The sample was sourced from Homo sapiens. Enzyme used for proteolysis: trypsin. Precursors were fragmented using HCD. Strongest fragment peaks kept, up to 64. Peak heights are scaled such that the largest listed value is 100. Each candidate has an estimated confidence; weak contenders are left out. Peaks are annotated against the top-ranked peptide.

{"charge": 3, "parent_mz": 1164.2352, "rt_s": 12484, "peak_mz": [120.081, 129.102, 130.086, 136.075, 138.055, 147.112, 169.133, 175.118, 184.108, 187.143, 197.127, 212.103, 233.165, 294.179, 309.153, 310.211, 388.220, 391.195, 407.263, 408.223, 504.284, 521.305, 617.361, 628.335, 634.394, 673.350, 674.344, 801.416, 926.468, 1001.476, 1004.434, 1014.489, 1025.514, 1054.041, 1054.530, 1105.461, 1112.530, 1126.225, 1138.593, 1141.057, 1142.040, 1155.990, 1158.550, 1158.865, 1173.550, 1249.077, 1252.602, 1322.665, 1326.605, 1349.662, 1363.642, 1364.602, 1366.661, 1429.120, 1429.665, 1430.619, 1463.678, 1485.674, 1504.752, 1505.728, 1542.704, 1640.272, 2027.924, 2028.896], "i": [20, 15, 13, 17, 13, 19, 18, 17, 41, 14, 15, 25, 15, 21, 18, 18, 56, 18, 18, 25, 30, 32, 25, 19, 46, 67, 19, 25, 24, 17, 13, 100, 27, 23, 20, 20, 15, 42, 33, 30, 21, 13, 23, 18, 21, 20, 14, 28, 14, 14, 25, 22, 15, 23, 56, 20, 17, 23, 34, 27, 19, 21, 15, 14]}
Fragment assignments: {"120.08": "imm. F", "129.10": "y1-18", "130.09": "y1-17", "147.11": "y1", "169.13": "int. PV-28", "184.11": "a2", "197.13": "int. PV", "212.10": "b2", "294.18": "int. PPV", "309.15": "b3", "310.21": "int. PVL", "388.22": "y4", "391.20": "b4-17", "407.26": "int. PPVL", "408.22": "b4", "504.28": "b5-17", "521.31": "b5", "617.36": "b6-17", "634.39": "b6", "673.35": "y7", "674.34": "y14-18^2", "801.42": "y8", "1014.49": "y20^2", "1025.51": "y10", "1112.53": "y22^2", "1138.59": "y11", "1141.06": "y23^2", "1158.55": "p-17^3", "1249.08": "y25^2", "1363.64": "y27^2", "1485.67": "y29^2", "1640.27": "y32^2"}
Putative peptide: NPPVLIMNDSEGPVPSEDFSGAVLSHQPTSPGSK (good)
Elemental formula: C151H236N40O53S
Calculated mass: 3489.6722 Da
Mass error: +3.3 ppm
Share of listed intensity explained: 58%
Bond coverage: 16 of 33
Protein's organism: Homo sapiens
Order taken from the database: N1-P2, N8-D9, S10-E11, P13-V14, P15-V23, S25-H26, P28-S30, P31-S33